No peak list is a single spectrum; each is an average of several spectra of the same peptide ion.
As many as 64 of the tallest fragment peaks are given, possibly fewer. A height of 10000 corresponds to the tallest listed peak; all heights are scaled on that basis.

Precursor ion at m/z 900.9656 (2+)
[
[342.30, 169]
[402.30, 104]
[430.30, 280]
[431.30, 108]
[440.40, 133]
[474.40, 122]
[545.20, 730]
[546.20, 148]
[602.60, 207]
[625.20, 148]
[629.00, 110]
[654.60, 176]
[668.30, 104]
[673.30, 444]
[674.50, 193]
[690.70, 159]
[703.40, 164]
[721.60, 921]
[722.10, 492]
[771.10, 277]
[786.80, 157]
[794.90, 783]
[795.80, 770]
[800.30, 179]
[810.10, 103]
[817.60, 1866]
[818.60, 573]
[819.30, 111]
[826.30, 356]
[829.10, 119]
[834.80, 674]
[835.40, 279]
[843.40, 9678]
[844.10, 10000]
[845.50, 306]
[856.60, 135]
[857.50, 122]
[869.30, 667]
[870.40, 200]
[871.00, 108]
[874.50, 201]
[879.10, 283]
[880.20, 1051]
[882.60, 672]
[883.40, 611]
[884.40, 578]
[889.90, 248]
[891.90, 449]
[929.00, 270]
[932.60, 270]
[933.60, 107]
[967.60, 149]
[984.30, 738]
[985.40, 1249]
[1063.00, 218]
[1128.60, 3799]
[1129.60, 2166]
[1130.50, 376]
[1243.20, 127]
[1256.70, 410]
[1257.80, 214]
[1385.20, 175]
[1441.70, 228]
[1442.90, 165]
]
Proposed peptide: DPFGGAKPVDNTSVLQR (almost certain)
Modifications: none
Intensity explained: 51%
Cleavages seen: 8 of 16
Organism: Schizosaccharomyces pombe
Stretches of unproven order: G4-A6, P8-V9, T12-R17
What each peak is:
[
[342.30, 169] n/a
[402.30, 104] n/a
[430.30, 280] n/a
[431.30, 108] n/a
[440.40, 133] n/a
[474.40, 122] n/a
[545.20, 730] b6
[546.20, 148] b6 isotope
[602.60, 207] n/a
[625.20, 148] n/a
[629.00, 110] n/a
[654.60, 176] n/a
[668.30, 104] n/a
[673.30, 444] b7
[674.50, 193] n/a
[690.70, 159] n/a
[703.40, 164] y6
[721.60, 921] y14++
[722.10, 492] n/a
[771.10, 277] n/a
[786.80, 157] n/a
[794.90, 783] y15++
[795.80, 770] n/a
[800.30, 179] n/a
[810.10, 103] n/a
[817.60, 1866] y7
[818.60, 573] y7 isotope
[819.30, 111] n/a
[826.30, 356] n/a
[829.10, 119] n/a
[834.80, 674] n/a
[835.40, 279] n/a
[843.40, 9678] y16++
[844.10, 10000] n/a
[845.50, 306] n/a
[856.60, 135] n/a
[857.50, 122] n/a
[869.30, 667] b9
[870.40, 200] b9 isotope
[871.00, 108] n/a
[874.50, 201] n/a
[879.10, 283] n/a
[880.20, 1051] n/a
[882.60, 672] n/a
[883.40, 611] n/a
[884.40, 578] n/a
[889.90, 248] n/a
[891.90, 449] prec-H2O++
[929.00, 270] n/a
[932.60, 270] y8
[933.60, 107] y8 isotope
[967.60, 149] n/a
[984.30, 738] n/a
[985.40, 1249] n/a
[1063.00, 218] n/a
[1128.60, 3799] y10
[1129.60, 2166] y10 isotope
[1130.50, 376] n/a
[1243.20, 127] n/a
[1256.70, 410] y11
[1257.80, 214] y11 isotope
[1385.20, 175] n/a
[1441.70, 228] y14
[1442.90, 165] n/a
]

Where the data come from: Material from Schizosaccharomyces pombe was analysed. Precursors were fragmented using CID. Low-resolution MS/MS; allow 0.5 m/z on fragment masses.